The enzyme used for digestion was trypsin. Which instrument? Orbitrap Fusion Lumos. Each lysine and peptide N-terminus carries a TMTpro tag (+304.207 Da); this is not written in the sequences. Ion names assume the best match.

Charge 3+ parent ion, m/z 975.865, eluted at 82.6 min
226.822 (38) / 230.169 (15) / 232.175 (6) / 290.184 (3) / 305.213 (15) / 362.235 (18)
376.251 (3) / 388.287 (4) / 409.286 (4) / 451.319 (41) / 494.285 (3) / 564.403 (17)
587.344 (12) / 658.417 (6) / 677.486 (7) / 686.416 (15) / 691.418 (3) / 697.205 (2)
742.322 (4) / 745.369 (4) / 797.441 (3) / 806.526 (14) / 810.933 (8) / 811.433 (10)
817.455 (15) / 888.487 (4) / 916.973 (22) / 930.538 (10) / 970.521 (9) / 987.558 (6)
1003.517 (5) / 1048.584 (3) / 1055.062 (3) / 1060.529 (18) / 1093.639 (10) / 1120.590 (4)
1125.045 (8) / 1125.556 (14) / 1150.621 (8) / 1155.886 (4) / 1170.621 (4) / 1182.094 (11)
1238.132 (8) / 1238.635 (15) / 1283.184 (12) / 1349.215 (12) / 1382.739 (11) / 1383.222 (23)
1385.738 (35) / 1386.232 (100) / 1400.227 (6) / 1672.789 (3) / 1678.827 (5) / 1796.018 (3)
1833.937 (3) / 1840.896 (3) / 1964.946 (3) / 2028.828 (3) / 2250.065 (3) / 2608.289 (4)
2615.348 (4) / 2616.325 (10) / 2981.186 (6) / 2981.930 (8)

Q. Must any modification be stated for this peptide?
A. No modifications to list.

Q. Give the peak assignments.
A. y1+ = 451.319 | y2+ = 564.403 | y3+ = 677.486 | y4+ = 806.526 | y7+ = 1093.639 | y12++ = 888.487 | y15++ = 1055.062 | y16++ = 1120.590 | b1+ = 362.235 | b3+ = 587.344 | b4+ = 686.416 | b5+ = 817.455 | b6+ = 930.538 | b7+ = 987.558 | b8+ = 1150.621 | b11++ = 810.933 | b13++ = 916.973 | b16++ = 1060.529 | b17++ = 1125.045 | b19++ = 1238.132 | a4+ = 658.417 | intact tag = 305.213 | b11++ iso1 = 811.433 | b17++ iso1 = 1125.556 | b19++ iso1 = 1238.635

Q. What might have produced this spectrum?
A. GPQVMLGYWQRPDATDEIIK - 0.99

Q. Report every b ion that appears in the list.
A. b1, b3, b4, b5, b6, b7, b8, b11, b13, b16, b17 and b19.

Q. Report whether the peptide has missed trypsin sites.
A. No missed cleavages.

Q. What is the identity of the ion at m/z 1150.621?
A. m/z 1150.621, ion b8+, the first 8 residues (GPQVMLGY), charge 1+.

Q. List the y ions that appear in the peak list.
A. y1, y2, y3, y4, y7, y12, y15 and y16.